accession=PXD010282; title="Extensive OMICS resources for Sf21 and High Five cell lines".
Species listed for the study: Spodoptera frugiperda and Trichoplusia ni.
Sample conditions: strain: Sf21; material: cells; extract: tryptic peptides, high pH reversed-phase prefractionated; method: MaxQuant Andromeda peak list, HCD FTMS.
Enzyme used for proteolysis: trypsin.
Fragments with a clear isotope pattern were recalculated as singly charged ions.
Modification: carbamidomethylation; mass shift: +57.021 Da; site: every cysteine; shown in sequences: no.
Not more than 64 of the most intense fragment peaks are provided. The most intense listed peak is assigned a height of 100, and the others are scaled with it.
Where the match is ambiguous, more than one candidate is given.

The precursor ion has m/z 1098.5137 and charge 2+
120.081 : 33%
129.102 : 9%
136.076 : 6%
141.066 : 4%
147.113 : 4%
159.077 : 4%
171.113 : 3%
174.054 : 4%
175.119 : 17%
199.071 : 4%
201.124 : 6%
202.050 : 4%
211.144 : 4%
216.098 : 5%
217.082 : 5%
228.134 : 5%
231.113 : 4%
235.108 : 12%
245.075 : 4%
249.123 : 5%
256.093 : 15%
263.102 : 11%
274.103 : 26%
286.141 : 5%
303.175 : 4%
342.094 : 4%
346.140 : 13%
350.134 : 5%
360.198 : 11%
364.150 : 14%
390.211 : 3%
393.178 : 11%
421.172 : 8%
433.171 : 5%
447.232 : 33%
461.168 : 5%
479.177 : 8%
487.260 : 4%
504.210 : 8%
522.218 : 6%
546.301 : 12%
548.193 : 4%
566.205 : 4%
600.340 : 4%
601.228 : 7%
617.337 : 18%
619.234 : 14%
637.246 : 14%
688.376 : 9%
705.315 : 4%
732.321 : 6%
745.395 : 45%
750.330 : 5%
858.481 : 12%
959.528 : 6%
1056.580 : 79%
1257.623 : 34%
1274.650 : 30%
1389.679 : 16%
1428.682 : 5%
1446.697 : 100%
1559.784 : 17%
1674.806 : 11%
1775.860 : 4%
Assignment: ASDFTDIGDW(+31.99)PTLGAAVSGGAR 90%
Mods: dioxidation on W10
Chemical formula: C94H142N26O35
Monoisotopic mass: 2195.0131 Da
Precursor error: -0.1 ppm
Matched intensity: 88%
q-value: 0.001
Interpreted peaks: 120.081 -> imm F, 141.066 -> b2-H2O, 159.077 -> b2, 171.113 -> internal IG, 175.119 -> y1, 199.071 -> internal TD-H2O, 217.082 -> internal TD, 231.113 -> internal FT-H2O, 235.108 -> internal DF-CO, 249.123 -> internal FT, 256.093 -> b3-H2O, 263.102 -> internal DF, 274.103 -> b3, 286.141 -> internal DIG, 303.175 -> y3, 346.140 -> internal DFT-H2O, 350.134 -> internal SDF, 360.198 -> y4, 364.150 -> internal DFT, 393.178 -> a4, 421.172 -> b4, 447.232 -> y5, 479.177 -> internal DFTD, 504.210 -> b5-H2O, 522.218 -> b5, 546.301 -> y6, 617.337 -> y7, 619.234 -> b6-H2O, 637.246 -> b6, 688.376 -> y8, 732.321 -> b7-H2O, 745.395 -> y9, 750.330 -> b7, 858.481 -> y10, 959.528 -> y11, 1056.580 -> y12, 1257.623 -> y13-NH3, 1274.650 -> y13, 1389.679 -> y14, 1428.682 -> y15-H2O, 1446.697 -> y15, 1559.784 -> y16, 1674.806 -> y17, 1775.860 -> y18